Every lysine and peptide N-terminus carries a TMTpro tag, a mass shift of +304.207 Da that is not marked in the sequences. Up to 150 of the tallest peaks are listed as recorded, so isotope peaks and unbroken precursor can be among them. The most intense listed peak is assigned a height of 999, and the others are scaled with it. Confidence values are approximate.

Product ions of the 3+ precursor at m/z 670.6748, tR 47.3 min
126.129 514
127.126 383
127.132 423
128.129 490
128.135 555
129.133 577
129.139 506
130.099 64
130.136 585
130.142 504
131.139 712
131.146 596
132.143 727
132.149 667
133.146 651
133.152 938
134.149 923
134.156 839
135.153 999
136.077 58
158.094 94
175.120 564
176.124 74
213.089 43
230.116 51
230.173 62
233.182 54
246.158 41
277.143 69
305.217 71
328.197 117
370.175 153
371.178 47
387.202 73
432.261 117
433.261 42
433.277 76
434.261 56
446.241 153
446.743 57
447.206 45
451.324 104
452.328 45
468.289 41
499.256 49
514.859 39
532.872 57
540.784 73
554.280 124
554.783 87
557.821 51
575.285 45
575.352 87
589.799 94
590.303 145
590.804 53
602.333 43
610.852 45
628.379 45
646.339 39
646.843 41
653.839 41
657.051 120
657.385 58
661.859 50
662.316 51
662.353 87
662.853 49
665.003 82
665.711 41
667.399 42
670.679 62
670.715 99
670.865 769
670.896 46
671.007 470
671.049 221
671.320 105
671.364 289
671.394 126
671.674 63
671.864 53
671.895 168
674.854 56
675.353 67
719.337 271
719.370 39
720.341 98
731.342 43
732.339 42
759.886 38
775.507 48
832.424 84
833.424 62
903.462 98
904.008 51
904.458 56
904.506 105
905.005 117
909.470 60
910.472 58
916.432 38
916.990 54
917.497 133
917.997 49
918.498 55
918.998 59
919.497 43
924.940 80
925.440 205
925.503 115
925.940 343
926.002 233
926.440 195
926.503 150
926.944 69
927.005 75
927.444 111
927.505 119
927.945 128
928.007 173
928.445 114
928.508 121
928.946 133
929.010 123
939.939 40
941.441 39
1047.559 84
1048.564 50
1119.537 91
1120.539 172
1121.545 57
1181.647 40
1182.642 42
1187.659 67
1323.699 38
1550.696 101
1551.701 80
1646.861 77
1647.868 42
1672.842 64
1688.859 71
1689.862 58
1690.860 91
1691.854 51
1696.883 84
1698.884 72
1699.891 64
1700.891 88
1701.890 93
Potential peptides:
#1 RPSMDSEALGSTSPDR (almost certain, 99%)
PTMs: only the fixed ones
Chemical formula: C75[13C]7H137N23[15N]2O31S
Precursor mass error: +10.8 ppm
Backbone bonds with an ion: 8 of 15
Source protein: Rho guanine nucleotide exchange factor 17 (Arhgef17, Q80U35)
Taxon: Mus musculus
Order taken from the database: R1-D5, S6-E7, T12-S13, P14-D15
Fragment matches: 126.129 [tag reporter] | 127.126 [tag reporter] | 127.132 [tag reporter] | 128.129 [tag reporter] | 128.135 [tag reporter] | 129.133 [tag reporter] | 129.139 [tag reporter] | 130.136 [tag reporter] | 130.142 [tag reporter] | 131.139 [tag reporter] | 131.146 [tag reporter] | 132.143 [tag reporter] | 132.149 [tag reporter] | 133.146 [tag reporter] | 133.152 [tag reporter] | 134.149 [tag reporter] | 134.156 [tag reporter] | 135.153 [tag reporter] | 158.094 [y1-NH3] | 175.120 [y1] | 176.124 [y1 isotope] | 305.217 [tag ion] | 370.175 [y3-NH3] | 371.178 [y3-NH3 isotope] | 387.202 [y3] | 446.241 [b5++] | 446.743 [b5++ isotope] | 554.280 [b7++] | 554.783 [b7++ isotope] | 575.285 [y5] | 589.799 [b8++] | 628.379 [b3-NH3] | 646.339 [b9++] | 646.843 [b9++ isotope] | 662.316 [y6] | 665.003 [parent-NH3+++] | 674.854 [b10++] | 675.353 [b10++ isotope] | 719.337 [y7] | 720.341 [y7 isotope] | 759.886 [b12-H2O++] | 832.424 [y8] | 833.424 [y8 isotope] | 903.462 [y9] | 904.458 [y9 isotope] | 1119.537 [y11]

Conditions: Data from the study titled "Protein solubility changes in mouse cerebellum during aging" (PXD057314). This one is from Mus musculus. Experimental condition: run type: fraction series; material: cerebellum; fraction: 42. The protease used was trypsin. The instrument was Orbitrap Exploris 480, and the fragmentation method was HCD.